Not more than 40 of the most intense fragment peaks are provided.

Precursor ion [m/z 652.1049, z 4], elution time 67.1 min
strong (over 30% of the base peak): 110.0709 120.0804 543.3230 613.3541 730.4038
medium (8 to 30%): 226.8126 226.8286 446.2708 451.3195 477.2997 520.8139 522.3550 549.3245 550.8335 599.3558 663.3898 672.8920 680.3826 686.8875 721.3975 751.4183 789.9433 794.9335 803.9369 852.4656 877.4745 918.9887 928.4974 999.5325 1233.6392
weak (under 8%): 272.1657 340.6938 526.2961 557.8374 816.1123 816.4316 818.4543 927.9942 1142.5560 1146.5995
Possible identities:
#1 [TMTpro]-TK[TMTpro]DSGQFSFFTAHPGITR: very strong, 99%
PTMs: a TMTpro tag on the N-terminus and a TMTpro tag on K2 | Molecular formula: C106[13C]14H183N27[15N]4O33 | Calculated monoisotopic mass: 2604.3946 Da | Precursor error: -1.6 ppm | Matched intensity: 79% | Bond coverage: 12 of 17 | Taxon: Bdellovibrio bacteriovorus | Stretches of unproven order: T1-D3, G15-R18
Peak assignments: 446.2708 y(4); 543.3230 y(5); 272.1657 y(5)^2+; 680.3826 y(6); 340.6938 y(6)^2+; 751.4183 y(7); 852.4656 y(8); 999.5325 y(9); 1146.5995 y(10); 1233.6392 y(11); 477.2997 b(3)^2+; 520.8139 b(4)^2+; 549.3245 b(5)^2+; 613.3541 b(6)^2+; 686.8875 b(7)^2+; 730.4038 b(8)^2+; 803.9369 b(9)^2+; 877.4745 b(10)^2+; 927.9942 b(11)^2+; 526.2961 y(5)-NH3; 721.3975 b(8)-H2O^2+; 794.9335 b(9)-H2O^2+; 918.9887 b(11)-H2O^2+; 110.0709 H immonium; 120.0804 F immonium; 928.4974 b(11)^2+ 13C

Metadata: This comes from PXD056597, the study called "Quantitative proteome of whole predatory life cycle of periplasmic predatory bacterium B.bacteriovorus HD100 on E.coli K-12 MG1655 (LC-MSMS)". Taxonomy: Bdellovibrio bacteriovorus HD100. Experimental condition: strain: HD100 and K-12 MG1655; material: cell pellet; genotype: wild type; medium: Ca/HEPES buffer. The peptides come from proteins digested with trypsin. The spectra were recorded on Orbitrap Fusion Lumos.